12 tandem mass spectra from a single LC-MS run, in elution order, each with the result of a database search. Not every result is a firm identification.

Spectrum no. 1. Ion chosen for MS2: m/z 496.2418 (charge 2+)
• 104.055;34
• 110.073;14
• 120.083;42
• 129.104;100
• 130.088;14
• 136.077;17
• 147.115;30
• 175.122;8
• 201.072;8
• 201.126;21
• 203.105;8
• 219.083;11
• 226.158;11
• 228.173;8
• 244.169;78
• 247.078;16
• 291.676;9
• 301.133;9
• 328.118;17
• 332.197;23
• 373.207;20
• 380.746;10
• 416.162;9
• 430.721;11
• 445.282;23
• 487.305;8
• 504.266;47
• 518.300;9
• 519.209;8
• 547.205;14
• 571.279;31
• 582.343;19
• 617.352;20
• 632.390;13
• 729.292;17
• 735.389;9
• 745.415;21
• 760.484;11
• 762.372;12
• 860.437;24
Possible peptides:
1) MDYHIGQK: 99%
Monoisotopic mass: 990.4593 Da
Intensity explained: 51%
Bond coverage: 6 of 7
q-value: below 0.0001
Ion assignments:
immonium M 104.055
immonium H 110.073
y1-H2O 129.104
y1-NH3 130.088
immonium Y 136.077
y1 147.115
a2 219.083
b2 247.078
y5 2+ 291.676
y3 332.197
y6 2+ 373.207
int DYH 416.162
y7 2+ 430.721
y4 445.282
a4 519.209
b4 547.205
y5 582.343
y6 745.415
y7 860.437

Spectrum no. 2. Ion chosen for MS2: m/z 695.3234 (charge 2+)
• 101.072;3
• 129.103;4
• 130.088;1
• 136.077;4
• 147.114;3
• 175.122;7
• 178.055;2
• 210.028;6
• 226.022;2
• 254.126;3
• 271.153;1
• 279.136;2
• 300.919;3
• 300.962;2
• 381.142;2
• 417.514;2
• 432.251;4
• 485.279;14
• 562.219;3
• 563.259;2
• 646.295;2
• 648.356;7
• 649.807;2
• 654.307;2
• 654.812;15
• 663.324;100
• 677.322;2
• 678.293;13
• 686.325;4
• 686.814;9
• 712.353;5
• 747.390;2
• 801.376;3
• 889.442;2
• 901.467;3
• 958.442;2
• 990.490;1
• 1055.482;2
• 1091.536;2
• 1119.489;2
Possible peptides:
1) NRYEDM(ox)IYNR: 90%
Monoisotopic mass: 1388.6143 Da
Intensity explained: 63%
Bond coverage: 4 of 9
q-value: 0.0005
Ion assignments:
immonium Y 136.077
y1 175.122
b2-NH3 254.126
b2 271.153
b4 563.259
y5-CH4SO 648.356
prec-CH4SO 2+ 663.324
b5 678.293
prec-H2O 2+ 686.325
prec-NH3 2+ 686.814
y5 712.353
y8 1119.489

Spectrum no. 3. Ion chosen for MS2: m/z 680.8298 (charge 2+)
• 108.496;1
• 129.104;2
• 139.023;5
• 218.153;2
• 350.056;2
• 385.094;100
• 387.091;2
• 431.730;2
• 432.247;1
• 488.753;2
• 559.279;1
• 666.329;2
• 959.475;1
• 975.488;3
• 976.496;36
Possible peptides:
1) (pyro)-QINDGKYPEDAK: 60%
Ion assignments:
y2 218.153
y5 559.279

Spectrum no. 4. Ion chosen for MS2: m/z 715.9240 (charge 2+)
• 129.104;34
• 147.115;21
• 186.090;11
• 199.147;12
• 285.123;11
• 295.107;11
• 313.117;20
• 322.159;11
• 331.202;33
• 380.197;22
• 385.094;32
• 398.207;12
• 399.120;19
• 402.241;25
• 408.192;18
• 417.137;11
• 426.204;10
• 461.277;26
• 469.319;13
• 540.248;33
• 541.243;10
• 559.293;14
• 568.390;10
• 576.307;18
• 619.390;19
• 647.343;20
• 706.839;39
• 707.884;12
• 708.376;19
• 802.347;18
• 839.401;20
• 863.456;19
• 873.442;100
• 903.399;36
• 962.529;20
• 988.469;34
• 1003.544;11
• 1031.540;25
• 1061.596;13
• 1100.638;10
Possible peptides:
1) KAGLVVGTVSSTPSK: 90%
Monoisotopic mass: 1429.8140 Da
Intensity explained: 20%
Bond coverage: 5 of 14
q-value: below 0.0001
Ion assignments:
y1-H2O 129.104
y1 147.115
y3 331.202
b5 469.319
b6 568.390
y9 863.456
y10 962.529
y11 1061.596
b12 1100.638

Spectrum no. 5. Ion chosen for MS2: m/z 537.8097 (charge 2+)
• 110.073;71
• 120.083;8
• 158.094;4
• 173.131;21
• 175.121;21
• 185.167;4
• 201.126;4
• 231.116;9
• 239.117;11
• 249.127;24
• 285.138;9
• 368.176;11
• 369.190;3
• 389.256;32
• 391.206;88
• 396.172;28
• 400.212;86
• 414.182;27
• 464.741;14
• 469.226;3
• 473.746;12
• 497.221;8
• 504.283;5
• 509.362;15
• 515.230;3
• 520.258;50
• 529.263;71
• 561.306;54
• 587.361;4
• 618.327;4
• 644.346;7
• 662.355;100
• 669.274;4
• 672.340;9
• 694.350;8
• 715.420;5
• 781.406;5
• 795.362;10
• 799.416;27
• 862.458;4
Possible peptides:
1) VLM(ox)QGIIER: 90%
Monoisotopic mass: 1073.5903 Da
Intensity explained: 15%
Bond coverage: 4 of 8
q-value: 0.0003
Ion assignments:
y1-NH3 158.094
y1 175.121
a2 185.167
y3-NH3 400.212
y5 587.361
y6 715.420
y7 862.458

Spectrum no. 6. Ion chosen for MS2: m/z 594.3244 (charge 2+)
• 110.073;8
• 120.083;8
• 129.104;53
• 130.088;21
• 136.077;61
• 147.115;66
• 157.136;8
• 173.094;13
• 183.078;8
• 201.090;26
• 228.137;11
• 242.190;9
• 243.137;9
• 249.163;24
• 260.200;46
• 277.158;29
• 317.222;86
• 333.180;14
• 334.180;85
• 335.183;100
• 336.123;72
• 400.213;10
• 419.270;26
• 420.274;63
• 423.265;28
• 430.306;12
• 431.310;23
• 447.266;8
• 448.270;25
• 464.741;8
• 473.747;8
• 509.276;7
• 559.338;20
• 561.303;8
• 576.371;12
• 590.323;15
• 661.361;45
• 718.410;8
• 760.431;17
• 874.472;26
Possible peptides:
1) EAINVASENLK: 99%
Monoisotopic mass: 1186.6194 Da
Intensity explained: 31%
Bond coverage: 7 of 10
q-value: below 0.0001
Ion assignments:
y1-H2O 129.104
y1-NH3 130.088
y1 147.115
a2 173.094
b2-H2O 183.078
b2 201.090
y2-H2O 242.190
y2 260.200
b5-H2O 509.276
y5 590.323
y6 661.361
y7 760.431
y8 874.472

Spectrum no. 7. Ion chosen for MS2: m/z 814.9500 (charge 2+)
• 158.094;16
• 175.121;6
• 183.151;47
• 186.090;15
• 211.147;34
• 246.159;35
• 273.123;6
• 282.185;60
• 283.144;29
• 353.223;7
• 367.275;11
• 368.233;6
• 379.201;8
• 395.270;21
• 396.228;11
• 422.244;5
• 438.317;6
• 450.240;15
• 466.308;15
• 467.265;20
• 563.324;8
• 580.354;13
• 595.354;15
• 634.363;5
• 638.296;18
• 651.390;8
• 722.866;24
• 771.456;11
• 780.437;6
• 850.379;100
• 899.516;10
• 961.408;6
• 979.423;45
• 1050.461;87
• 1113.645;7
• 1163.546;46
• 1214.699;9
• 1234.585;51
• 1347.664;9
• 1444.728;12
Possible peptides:
1) SGQAATTLQGQLGQIR: 90%
Monoisotopic mass: 1627.8642 Da
Intensity explained: 8%
Bond coverage: 6 of 15
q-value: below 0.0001
Ion assignments:
y1-NH3 158.094
y1 175.121
b3 273.123
y12-H2O 2+ 634.363
y7 771.456
y8 899.516
y10 1113.645
y11 1214.699

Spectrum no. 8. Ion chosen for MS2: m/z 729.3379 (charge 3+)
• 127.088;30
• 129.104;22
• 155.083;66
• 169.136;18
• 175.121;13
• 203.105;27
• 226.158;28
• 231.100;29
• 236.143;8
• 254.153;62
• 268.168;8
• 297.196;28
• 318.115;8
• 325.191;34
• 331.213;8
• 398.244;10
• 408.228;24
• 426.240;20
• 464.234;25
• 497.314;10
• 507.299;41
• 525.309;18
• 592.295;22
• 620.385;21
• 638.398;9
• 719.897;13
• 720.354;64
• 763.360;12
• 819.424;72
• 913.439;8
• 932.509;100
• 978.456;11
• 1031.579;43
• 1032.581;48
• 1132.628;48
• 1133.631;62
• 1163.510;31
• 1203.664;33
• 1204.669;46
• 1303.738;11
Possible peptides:
1) TEMDAIYAKPDFNDEDGVR: 90%
Monoisotopic mass: 2184.9634 Da
Intensity explained: 11%
Bond coverage: 5 of 18
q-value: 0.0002
Ion assignments:
y1 175.121
a2 203.105
b2 231.100
y3 331.213
y13 2+ 763.360
y17 2+ 978.456
y10 1163.510
Probable second peptide in the scan: GPVATVLVQQGTMR, 2+, precursor 728.91. Ions: b2 155.083, b3 254.153, b4 325.191, b5 426.240, y4 464.234, b6 525.309, y5 592.295, b7 638.398, y6 720.354, y7 819.424, y8 932.509, y9 1031.579, y10 1132.628, y11 1203.664

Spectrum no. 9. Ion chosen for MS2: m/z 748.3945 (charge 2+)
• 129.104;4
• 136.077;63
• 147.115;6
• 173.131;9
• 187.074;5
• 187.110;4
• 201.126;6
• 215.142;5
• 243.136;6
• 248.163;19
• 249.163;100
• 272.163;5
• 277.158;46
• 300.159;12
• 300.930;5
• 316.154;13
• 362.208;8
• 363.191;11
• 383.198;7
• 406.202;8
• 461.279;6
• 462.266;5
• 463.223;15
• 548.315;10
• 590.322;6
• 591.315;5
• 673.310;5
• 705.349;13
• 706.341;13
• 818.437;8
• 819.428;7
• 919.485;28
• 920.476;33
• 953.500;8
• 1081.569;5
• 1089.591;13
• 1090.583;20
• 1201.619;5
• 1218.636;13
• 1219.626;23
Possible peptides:
1) SLDVQSQFETTLK: 90%
Monoisotopic mass: 1494.7566 Da
Intensity explained: 9%
Bond coverage: 5 of 12
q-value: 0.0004
Ion assignments:
y1-H2O 129.104
y1 147.115
a2 173.131
b2 201.126
b3 316.154
y8 953.500
y9 1081.569
Probable second peptide in the scan: YLEGITIDEVNTK, 2+, precursor 747.90. Ions: y2 248.163, b2 277.158, y3 362.208, b3 406.202, y4 461.279, b4 463.223, y5 590.322, y6 705.349, y7 818.437, y8 919.485, y10 1089.591, y11 1218.636

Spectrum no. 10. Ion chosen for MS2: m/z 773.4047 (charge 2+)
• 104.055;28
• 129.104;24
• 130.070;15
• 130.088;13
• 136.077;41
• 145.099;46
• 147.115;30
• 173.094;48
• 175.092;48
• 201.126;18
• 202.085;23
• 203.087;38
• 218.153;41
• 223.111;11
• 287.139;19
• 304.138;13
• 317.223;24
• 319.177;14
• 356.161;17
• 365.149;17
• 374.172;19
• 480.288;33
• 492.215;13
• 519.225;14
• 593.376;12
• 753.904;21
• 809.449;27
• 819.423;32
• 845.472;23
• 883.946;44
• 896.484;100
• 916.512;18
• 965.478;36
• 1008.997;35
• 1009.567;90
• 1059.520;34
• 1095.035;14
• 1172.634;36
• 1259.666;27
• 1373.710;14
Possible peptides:
1) TANSYLSSEIYGLK: 99%
Monoisotopic mass: 1544.7722 Da
Intensity explained: 59%
Bond coverage: 10 of 13
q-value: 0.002
Ion assignments:
y1-H2O 129.104
y1-NH3 130.088
immonium Y 136.077
a2 145.099
y1 147.115
b2 173.094
int LS 201.126
int NS 202.085
b3 287.139
y3 317.223
b4-H2O 356.161
int NSY 365.149
b4 374.172
y4 480.288
b5-H2O 519.225
y5 593.376
y7 809.449
y8 896.484
y9 1009.567
y10 1172.634
y11 1259.666
y12 1373.710

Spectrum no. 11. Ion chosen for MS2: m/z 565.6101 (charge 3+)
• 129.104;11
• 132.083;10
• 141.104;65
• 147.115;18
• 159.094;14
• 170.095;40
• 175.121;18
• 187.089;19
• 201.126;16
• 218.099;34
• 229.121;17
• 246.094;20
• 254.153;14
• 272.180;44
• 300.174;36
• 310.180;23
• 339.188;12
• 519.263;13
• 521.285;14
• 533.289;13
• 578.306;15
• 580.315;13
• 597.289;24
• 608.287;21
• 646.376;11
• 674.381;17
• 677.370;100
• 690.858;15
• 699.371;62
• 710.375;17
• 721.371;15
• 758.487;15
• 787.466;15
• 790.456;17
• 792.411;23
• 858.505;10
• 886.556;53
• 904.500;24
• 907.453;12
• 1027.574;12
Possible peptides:
1) LDVESLM(ox)SHELDYK: 60%
Ion assignments:
y1-H2O 129.104
y1 147.115
a2 201.126
b2 229.121
y2 310.180

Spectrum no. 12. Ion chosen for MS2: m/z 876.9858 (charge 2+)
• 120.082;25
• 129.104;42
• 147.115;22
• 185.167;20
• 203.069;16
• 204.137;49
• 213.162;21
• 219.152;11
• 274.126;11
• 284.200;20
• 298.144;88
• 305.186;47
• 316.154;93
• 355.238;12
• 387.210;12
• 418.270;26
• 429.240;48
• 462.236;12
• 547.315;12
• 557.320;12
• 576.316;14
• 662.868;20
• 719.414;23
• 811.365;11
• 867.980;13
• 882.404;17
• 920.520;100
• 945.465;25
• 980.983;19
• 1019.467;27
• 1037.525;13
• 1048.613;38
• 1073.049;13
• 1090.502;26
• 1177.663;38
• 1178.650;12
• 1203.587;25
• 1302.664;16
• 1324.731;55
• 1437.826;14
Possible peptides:
1) DSLLFEKPYLELTGK: 99%
Monoisotopic mass: 1751.9346 Da
Intensity explained: 69%
Bond coverage: 11 of 14
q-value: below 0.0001
Ion assignments:
immonium F 120.082
y1-H2O 129.104
y1 147.115
b2 203.069
y2 204.137
b3-H2O 298.144
y3 305.186
b3 316.154
y4 418.270
b4 429.240
y5 547.315
y11 2+ 662.868
y12 2+ 719.414
prec-H2O 2+ 867.980
y8 920.520
y9 1048.613
y10 1177.663
y11 1324.731
y12 1437.826
Probable second peptide in the scan: IVAAMALAGSENSLVLAHAAYDETGR, 3+, precursor 877.45. Ions: b2 213.162, b3 284.200, b4 355.238, y4 462.236, b6 557.320, y7 811.365, y8 882.404, y9 1019.467, y10 1090.502, y11 1203.587, y12 1302.664

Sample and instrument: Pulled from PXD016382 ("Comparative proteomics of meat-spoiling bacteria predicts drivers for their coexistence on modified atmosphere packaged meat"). Sample details: material: bacterial cells; medium: meat simulation medium; time: exponential growth phase. Protein digestion was performed with trypsin. The peptide ions were fragmented by HCD; the mass spectrometer was Q Exactive HF-X.